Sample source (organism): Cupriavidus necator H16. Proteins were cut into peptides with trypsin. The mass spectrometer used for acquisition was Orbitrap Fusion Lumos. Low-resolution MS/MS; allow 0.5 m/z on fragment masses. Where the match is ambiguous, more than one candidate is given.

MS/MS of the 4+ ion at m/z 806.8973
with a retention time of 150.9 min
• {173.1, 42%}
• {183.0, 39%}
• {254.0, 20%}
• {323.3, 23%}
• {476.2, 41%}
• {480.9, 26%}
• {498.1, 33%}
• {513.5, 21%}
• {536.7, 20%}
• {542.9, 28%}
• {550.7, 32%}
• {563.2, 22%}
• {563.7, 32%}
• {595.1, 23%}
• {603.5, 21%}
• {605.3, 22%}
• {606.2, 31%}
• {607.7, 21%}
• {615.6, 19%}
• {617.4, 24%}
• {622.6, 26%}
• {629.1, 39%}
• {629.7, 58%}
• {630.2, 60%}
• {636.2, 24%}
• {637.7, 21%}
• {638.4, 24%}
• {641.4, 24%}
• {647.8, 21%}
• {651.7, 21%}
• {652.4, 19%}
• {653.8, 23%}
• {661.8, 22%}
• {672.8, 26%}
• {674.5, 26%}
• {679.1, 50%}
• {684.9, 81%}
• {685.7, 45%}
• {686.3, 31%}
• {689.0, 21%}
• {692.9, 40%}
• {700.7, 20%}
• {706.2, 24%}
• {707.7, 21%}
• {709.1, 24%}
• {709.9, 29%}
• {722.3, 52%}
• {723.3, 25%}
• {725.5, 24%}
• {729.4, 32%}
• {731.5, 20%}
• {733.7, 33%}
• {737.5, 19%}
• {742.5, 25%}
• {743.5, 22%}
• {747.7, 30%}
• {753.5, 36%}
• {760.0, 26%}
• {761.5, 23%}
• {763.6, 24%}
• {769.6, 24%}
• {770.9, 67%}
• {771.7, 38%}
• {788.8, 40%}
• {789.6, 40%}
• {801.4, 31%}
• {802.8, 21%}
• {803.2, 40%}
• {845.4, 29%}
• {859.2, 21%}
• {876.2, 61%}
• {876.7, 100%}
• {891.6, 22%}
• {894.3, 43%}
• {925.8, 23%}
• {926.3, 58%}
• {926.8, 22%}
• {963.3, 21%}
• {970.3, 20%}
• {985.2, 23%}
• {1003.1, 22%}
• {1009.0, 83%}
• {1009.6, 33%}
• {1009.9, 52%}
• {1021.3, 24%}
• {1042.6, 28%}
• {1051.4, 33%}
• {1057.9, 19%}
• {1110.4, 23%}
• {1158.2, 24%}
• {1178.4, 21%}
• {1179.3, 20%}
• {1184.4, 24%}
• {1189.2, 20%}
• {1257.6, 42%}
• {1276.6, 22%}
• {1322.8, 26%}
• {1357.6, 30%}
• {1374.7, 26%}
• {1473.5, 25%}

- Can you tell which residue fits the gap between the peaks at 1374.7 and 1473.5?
  The gap is 98.8, which matches valine (V), residue mass 99.1.

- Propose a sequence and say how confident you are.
  VTAFDSTHTVESVVM(+15.99)SFIVNRPADEPGFR
ID confidence: confident, 99%
Next best: none

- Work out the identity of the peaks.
  876.7: y15++ | 1009.0: y27+++ | 926.3: y16++ | 722.3: b7+ | 1257.6: y11+ | 173.1: a2+ | 476.2: y4+ | 803.2: y14++ | 845.4: b16-H2O++ | 1374.7: b13+ | 480.9: b9++ | 723.3: b7+ isotope | 1473.5: b14+ | 638.4: b12++ | 595.1: b11++ | 605.3: y5+ | 859.2: b8+ | 737.5: b14++

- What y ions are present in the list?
  y4, y5, y11, y14, y15, y16 and y27.